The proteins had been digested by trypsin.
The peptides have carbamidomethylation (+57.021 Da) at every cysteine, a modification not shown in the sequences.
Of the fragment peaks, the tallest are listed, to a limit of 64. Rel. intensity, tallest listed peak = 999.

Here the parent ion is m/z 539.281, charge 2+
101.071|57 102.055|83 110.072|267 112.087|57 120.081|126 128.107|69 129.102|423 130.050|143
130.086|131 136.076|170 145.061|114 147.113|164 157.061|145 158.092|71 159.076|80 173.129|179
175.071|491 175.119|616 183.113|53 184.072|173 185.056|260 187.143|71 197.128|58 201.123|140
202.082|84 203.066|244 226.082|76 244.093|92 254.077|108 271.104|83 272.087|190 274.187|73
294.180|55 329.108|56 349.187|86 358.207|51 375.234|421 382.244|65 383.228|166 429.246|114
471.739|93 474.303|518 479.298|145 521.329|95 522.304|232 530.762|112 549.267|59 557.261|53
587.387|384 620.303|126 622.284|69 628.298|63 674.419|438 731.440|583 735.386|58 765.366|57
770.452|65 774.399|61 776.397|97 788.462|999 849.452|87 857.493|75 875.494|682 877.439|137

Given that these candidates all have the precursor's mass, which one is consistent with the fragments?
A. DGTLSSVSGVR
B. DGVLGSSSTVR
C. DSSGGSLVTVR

Option C.

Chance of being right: 99%
Ion assignments: y1 175.119 | y2 274.187 | y3 375.234 | y4 474.303 | y5 587.387 | y6 674.419 | y7 731.440 | y8 788.462 | y9 875.494 | b2 203.066 | y1-NH3 158.092 | y3-NH3 358.207 | y8-H2O 770.452 | y9-H2O++ 429.246 | b2-H2O 185.056 | b3-H2O 272.087 | b4-H2O 329.108 | a2 175.071 | p-NH3++ 530.762 | int. SG 145.061 | int. SL-CO 173.129 | int. SL-H2O 183.113 | int. SGG-H2O 184.072 | int. SL 201.123 | int. SGG 202.082 | imm(R-NH3) 112.087